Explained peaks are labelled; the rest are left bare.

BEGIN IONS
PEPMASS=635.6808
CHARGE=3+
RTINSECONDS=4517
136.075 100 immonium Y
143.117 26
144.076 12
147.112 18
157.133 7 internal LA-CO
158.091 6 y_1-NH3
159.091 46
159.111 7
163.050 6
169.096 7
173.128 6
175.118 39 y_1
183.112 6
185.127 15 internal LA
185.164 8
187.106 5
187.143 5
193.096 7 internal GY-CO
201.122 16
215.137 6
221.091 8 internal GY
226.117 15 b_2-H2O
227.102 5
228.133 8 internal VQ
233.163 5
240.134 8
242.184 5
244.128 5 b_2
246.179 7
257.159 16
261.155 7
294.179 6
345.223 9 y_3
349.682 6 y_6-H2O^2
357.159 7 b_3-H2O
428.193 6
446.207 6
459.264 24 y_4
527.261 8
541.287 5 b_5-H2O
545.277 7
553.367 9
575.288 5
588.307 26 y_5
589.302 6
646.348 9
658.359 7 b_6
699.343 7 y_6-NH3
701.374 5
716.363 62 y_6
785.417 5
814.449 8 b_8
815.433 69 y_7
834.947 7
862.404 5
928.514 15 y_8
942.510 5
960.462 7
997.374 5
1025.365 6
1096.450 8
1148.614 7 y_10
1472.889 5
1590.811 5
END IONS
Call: (carb)-ISMLAVVGYLVQENGIR, 0.80; another sequence or form, 0.20
Observed mass: 1904.021 Da

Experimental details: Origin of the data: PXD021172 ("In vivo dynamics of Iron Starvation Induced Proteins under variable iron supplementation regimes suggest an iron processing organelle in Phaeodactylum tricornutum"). Species of origin: Phaeodactylum tricornutum. The sample: material: cells. Protein cleavage by trypsin. MS/MS acquired on Q Exactive Plus.